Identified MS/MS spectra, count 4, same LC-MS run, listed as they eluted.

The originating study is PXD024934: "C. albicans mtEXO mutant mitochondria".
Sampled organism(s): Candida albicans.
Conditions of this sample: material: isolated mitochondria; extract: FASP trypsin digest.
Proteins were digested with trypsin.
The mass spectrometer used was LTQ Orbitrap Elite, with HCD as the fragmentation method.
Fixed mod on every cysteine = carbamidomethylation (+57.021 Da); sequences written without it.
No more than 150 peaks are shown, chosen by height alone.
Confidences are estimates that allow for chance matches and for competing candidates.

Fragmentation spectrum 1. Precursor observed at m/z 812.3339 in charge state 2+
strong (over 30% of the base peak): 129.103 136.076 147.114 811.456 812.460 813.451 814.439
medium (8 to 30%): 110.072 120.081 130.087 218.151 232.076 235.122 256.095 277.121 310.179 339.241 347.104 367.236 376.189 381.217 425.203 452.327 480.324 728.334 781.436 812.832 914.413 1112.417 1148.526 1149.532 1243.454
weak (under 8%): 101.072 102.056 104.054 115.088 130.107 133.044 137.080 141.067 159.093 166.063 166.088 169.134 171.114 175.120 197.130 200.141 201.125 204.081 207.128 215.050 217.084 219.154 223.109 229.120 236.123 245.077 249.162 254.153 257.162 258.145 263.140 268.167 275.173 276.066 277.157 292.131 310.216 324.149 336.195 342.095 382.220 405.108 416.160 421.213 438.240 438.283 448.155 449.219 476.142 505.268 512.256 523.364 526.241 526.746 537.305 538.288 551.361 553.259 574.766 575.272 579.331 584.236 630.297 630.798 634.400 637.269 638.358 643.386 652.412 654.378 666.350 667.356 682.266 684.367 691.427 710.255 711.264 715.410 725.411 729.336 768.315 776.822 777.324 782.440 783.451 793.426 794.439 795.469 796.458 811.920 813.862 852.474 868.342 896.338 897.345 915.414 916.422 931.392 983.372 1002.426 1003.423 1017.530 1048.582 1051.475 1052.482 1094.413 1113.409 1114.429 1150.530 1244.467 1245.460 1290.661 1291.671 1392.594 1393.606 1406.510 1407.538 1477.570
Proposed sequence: ACDEPHWSEMYAK - near certain
Molecular formula: C70H98N18O23S2; Precursor mass error: +2.4 ppm; Explained intensity: 41%
Ions assigned: immonium E (102.06), immonium M (104.05), immonium H (110.07), y1-H2O (129.10), y1-NH3 (130.09), y1-H2O iso1 (130.11), immonium C(cam) (133.04), immonium Y (136.08), immonium Y iso1 (137.08), y1 (147.11), immonium W (159.09), y2-H2O (200.14), y2-NH3 (201.13), a2 (204.08), int(SE) (217.08), y2 (218.15), y2 iso1 (219.15), b2 (232.08), int(PH) (235.12), int(PH) iso1 (236.12), int(DE) (245.08), int(CD) (276.07), int(HW) (324.15), b3 (347.10), y3 (381.22), y3 iso1 (382.22), int(CDE) (405.11), a4 (448.16), b4 (476.14), y4 (512.26), y8²⁺ (526.24), y8²⁺ iso1 (526.75), y9²⁺ (574.77), y9²⁺ iso1 (575.27), a6 (682.27), b6 (710.26), b6 iso1 (711.26), y6 (728.33), y6 iso1 (729.34), int(PHWSEM) (768.32), y12²⁺ (776.82), y12²⁺ iso1 (777.32), a7 (868.34), b7 (896.34), b7 iso1 (897.35), y7 (914.41), y7 iso1 (915.41), y7 iso2 (916.42), b8 (983.37), y8 (1051.48), y8 iso1 (1052.48), b9-H2O (1094.41), b9 (1112.42), y9 (1148.53), y9 iso1 (1149.53), y9 iso2 (1150.53), b10 (1243.45), b10 iso1 (1244.47), b10 iso2 (1245.46), y11 (1392.59), y11 iso1 (1393.61), b11 (1406.51), b12 (1477.57)

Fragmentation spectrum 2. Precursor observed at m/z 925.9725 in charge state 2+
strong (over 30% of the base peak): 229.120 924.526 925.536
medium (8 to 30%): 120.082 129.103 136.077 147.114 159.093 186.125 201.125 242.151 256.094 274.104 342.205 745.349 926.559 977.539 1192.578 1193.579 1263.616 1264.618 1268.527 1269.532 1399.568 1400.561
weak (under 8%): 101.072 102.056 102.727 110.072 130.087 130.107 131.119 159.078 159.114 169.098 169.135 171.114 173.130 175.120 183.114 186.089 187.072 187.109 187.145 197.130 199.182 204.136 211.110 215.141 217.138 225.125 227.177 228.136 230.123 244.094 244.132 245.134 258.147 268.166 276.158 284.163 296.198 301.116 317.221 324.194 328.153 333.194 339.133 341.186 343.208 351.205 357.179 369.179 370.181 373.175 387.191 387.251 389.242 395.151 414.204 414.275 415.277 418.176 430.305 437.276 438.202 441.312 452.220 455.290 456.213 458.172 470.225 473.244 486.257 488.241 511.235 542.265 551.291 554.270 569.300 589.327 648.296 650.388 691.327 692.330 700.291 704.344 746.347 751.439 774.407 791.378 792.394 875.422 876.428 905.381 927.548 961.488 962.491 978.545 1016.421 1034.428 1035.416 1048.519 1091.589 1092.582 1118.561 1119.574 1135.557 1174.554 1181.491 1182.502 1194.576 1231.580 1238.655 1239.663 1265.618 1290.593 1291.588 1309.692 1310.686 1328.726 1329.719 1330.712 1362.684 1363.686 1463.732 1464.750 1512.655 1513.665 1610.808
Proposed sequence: LQDGQAFNPETGYLLGK - near certain
Molecular formula: C83H127N21O27; Precursor mass error: +5.1 ppm; Explained intensity: 17%
Ions assigned: immonium Q (101.07), immonium E (102.06), immonium F (120.08), y1-H2O (129.10), y1-NH3 (130.09), y1-H2O iso1 (130.11), immonium Y (136.08), y1 (147.11), y2-H2O (186.13), y2-NH3 (187.11), y2 (204.14), b2-NH3 (225.13), b2 (242.15), y3 (317.22), b3 (357.18), b4 (414.20), y4 (430.31), b5 (542.27), y6 (650.39), y7 (751.44), y9 (977.54), y9 iso1 (978.55), y10 (1091.59), y11 (1238.66), y11 iso1 (1239.66), y12 (1309.69), y12 iso1 (1310.69)

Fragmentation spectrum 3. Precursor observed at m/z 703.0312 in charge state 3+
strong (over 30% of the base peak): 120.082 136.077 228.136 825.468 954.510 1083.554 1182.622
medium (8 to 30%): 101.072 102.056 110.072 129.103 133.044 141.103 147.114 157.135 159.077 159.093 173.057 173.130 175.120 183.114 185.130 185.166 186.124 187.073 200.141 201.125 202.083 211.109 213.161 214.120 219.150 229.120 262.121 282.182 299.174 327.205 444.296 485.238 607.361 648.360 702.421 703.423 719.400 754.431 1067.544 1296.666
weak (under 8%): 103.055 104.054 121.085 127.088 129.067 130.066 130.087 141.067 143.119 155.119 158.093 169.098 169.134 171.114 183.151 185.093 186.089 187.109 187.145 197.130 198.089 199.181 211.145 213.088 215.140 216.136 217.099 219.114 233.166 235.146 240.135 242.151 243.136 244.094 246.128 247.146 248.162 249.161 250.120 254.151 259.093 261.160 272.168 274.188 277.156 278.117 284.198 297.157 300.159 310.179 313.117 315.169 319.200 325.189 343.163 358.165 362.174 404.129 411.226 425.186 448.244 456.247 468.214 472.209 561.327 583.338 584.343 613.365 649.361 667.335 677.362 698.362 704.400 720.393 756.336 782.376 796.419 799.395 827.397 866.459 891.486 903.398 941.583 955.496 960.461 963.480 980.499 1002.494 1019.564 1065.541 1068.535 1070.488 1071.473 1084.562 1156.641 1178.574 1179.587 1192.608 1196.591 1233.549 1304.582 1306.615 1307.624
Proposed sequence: DAINALNSLQSNFASIEATK - near certain
Molecular formula: C90H147N25O33; Precursor mass error: +5.9 ppm; Explained intensity: 21%
Ions assigned: immonium Q (101.07), immonium E (102.06), immonium F (120.08), immonium F iso1 (121.09), y1-H2O (129.10), y1-NH3 (130.09), y1 (147.11), a2 (159.08), b2 (187.07), y2 (248.16), b3 (300.16), y3 (319.20), y4 (448.24), b5-NH3 (468.21), b5 (485.24), y5 (561.33), y6 (648.36), y6 iso1 (649.36), y13²⁺ (698.36), y7 (719.40), b8-NH3 (782.38), b8 (799.40), y8 (866.46), y9-NH3 (963.48), y9 (980.50), y10 (1067.54), y11-NH3 (1178.57), y11-NH3 iso1 (1179.59)

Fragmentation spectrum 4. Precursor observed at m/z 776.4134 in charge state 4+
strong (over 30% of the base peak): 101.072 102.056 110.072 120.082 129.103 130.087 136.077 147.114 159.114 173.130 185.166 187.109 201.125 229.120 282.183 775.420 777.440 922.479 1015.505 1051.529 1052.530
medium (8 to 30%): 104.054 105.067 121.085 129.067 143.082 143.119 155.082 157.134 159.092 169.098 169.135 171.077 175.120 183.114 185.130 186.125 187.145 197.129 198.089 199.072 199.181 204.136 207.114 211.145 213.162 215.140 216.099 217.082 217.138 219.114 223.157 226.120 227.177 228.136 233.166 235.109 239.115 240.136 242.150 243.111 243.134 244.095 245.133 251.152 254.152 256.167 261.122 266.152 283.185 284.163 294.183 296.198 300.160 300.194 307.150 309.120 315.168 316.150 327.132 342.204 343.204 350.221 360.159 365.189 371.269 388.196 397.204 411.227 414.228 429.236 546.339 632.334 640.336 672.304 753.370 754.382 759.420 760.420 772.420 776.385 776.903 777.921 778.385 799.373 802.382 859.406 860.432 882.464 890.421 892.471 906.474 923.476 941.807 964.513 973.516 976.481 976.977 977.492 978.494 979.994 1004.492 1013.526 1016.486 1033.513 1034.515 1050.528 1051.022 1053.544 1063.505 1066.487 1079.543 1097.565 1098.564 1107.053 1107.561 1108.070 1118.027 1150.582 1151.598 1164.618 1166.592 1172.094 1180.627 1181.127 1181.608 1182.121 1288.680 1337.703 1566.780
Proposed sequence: VSLVESQPVVLHTFSSELVEYTNHIFK - very likely
Molecular formula: C143H220N34O43; Precursor mass error: +5.5 ppm; Explained intensity: 38%
Ions assigned: immonium Q (101.07), immonium E (102.06), immonium H (110.07), immonium F (120.08), immonium F iso1 (121.09), y1-H2O (129.10), y1-NH3 (130.09), immonium Y (136.08), y1 (147.11), a2 (159.11), b2-H2O (169.10), b2 (187.11), y3²⁺ (204.14), b3-H2O (282.18), b3-H2O iso1 (283.19), y2 (294.18), int(PVV) (296.20), b3 (300.19), int(VES) (316.15), int(LVE) (342.20), int(VLH) (350.22), int(SLVE) (429.24), int(PVVLH) (546.34), y10²⁺ (632.33), y6 (759.42), y6 iso1 (760.42), y7 (922.48), y7 iso1 (923.48), y16²⁺ (976.48), y16²⁺ iso1 (976.98), y8-H2O (1033.51), y8-NH3 (1034.52), y8 (1051.53), y8 iso1 (1052.53), y9 (1150.58), y20-NH3²⁺ (1172.09), y20²⁺ (1180.63), y20²⁺ iso1 (1181.13), y13 (1566.78)